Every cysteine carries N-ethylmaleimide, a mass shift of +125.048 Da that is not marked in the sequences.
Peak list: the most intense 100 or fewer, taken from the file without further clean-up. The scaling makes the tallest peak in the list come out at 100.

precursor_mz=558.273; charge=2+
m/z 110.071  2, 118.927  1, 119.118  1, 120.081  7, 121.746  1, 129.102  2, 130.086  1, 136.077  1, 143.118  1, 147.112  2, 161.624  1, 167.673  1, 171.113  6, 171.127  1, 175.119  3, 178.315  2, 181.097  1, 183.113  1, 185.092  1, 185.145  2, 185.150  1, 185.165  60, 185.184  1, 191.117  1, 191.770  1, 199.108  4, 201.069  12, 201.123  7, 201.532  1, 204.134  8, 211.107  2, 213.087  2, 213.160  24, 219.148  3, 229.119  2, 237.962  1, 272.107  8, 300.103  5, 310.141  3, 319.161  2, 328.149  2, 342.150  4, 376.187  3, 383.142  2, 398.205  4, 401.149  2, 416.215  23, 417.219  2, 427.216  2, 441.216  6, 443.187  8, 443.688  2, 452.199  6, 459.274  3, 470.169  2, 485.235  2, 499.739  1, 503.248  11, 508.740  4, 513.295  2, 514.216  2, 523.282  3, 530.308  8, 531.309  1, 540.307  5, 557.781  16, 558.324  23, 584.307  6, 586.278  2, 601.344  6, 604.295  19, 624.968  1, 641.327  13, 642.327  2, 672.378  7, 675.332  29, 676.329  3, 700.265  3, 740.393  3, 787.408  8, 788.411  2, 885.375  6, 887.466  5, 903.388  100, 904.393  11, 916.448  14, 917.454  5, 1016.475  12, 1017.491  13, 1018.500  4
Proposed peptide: VLCATSPDGK
Conf.: 0.99
Theoretical neutral mass: 1114.5329 Da
Bond coverage: 9 of 9
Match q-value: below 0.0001
Neutral mass: 1114.531 Da
Cleavage: one end was not made by the enzyme
Order taken from the database: none
What each peak is: y1-H2O (129.102) | y1-NH3 (130.086) | y1 (147.112) | internal SP (185.092) | a2 (185.165) | y2 (204.134) | internal PD (213.087) | b2 (213.160) | internal CA-CO (272.107) | internal CA (300.103) | y3 (319.161) | internal LC (342.150) | y4-H2O (398.205) | internal CAT (401.149) | y4 (416.215) | y4 isotope (417.219) | b3 (441.216) | y8-H2O++ (443.187) | y8-H2O++ isotope (443.688) | y8++ (452.199) | y5-H2O (485.235) | y9-H2O++ (499.739) | y5 (503.248) | y9++ (508.740) | y6-H2O (586.278) | y6 (604.295) | y7 (675.332) | y8-H2O (885.375) | y8 (903.388) | y8 isotope (904.393) | y9 (1016.475)

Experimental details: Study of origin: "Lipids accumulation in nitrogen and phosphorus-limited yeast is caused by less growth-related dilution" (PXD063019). The study covers Yarrowia lipolytica and Rhodotorula toruloides. Recorded for this sample: strain: IFO0880; material: cells; method: label-free data-dependent acquisition, Orbitrap Fusion Lumos. Protease used: trypsin. Fragmentation technique: HCD.